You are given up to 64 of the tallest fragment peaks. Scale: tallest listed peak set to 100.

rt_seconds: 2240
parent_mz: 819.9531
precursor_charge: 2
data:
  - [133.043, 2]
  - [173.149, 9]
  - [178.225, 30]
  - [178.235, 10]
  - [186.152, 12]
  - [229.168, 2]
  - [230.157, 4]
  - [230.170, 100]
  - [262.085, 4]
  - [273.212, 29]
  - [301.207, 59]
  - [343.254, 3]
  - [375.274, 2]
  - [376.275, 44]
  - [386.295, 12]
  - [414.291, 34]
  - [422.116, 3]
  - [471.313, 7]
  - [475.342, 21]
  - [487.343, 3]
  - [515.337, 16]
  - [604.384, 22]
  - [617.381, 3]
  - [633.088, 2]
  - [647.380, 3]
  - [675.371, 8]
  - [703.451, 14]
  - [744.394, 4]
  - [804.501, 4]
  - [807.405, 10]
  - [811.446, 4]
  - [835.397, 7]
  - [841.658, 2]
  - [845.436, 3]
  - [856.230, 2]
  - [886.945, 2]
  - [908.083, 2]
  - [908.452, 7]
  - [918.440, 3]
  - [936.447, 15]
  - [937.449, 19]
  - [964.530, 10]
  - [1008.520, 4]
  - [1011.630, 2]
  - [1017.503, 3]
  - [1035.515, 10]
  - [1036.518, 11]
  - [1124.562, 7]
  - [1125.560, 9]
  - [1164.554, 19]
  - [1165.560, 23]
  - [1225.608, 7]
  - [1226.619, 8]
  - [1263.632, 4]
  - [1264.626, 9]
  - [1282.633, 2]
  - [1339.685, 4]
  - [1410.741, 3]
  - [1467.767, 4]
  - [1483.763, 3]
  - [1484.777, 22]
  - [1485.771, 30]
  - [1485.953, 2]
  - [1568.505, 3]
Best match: (+229.16)-ALTC(+57.02)C(+57.02)TVEVK(+229.16), probability 0.99
Modifications: a TMT 6/10/11-plex tag on the N-terminus, carbamidomethylation on C4, carbamidomethylation on C5 and a TMT 6/10/11-plex tag on K10 | Formula: C64[13C]8H125N15[15N]2O21S2 | Precursor error: +1.8 ppm | Matched intensity: 71% | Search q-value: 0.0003 | Protein match: DnaJ heat shock protein family (Hsp40) member B13 (Dnajb13, A0ABK0L8C3) | Taxon: Rattus norvegicus | Order not fixed by the main ion series: none
Fragment assignments:
tag ion: 230.17
b1: 301.21
y1: 376.28
b2: 414.29
a1: 273.21
b8 isotope: 1165.56
y3: 604.38
y2: 475.34
b8: 1164.55
b3: 515.34
b6: 936.45
y4: 703.45
a2: 386.30
b7 isotope: 1036.52
a5: 807.41
b7: 1035.52
y6: 964.53
y7 isotope: 1125.56
y8 isotope: 1226.62
b4: 675.37
a6: 908.45
b5: 835.40
y7: 1124.56
y8: 1225.61
int(TC(+57.02)): 262.09
y5: 804.50
b9: 1263.63
int(TC(+57.02)C(+57.02)): 422.12
b7-H2O: 1017.50
a3: 487.34
b6-H2O: 918.44
imm. C(cam): 133.04

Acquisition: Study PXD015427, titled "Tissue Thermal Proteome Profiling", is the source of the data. Sample organism: Rattus norvegicus. Digested with trypsin. Run on Q Exactive, fragmented with HCD.